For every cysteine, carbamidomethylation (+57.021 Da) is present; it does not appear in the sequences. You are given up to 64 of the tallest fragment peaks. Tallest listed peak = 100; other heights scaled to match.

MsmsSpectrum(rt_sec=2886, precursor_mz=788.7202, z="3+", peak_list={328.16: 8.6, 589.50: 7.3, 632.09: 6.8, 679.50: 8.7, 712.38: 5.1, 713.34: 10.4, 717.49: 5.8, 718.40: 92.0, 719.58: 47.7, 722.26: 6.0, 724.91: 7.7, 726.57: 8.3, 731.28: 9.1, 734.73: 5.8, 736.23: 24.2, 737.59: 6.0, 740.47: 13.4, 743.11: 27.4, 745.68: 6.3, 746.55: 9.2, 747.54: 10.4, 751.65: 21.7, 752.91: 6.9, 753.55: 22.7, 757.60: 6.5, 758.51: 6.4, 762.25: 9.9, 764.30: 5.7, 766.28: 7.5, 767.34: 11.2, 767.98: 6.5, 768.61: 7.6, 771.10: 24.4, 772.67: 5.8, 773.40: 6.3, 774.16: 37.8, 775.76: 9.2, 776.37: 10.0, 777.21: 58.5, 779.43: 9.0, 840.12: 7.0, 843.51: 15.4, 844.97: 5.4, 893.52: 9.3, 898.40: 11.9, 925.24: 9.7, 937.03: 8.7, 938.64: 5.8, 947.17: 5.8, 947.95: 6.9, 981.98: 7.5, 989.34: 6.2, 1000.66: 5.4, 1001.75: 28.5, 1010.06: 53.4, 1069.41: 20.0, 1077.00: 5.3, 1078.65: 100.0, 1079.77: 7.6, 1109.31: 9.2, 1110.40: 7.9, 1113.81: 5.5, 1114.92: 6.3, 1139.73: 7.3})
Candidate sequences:
  HAHGDQ[Deamidated]YKATDFVVDRAGTFK, probability 0.85
Modifications: deamidation on Q6
Chemical formula: C105H154N30O33
Precursor error: +3.9 ppm
Share of listed intensity explained: 28%
Protein match: Isocitrate dehydrogenase [NADP], mitochondrial (Idh2, P54071)
Location: 173-193
Order taken from the database: G4-D11, F12-V13, V14-D15, R16-K21
Peak assignments: 679.50 -> y6 | 893.52 -> y8 | 1139.73 -> y10 | 1010.06 -> y18++ | 1078.65 -> y19++ | 743.11 -> y20+++ | 736.23 -> b13++ | 843.51 -> b15++ | 776.37 -> y7-H2O | 328.16 -> b3-H2O

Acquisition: Organism: Mus musculus. The sample was digested using trypsin. MS instrument: LTQ Orbitrap Elite | fragmentation: CID. Low-resolution MS/MS; allow 0.5 m/z on fragment masses.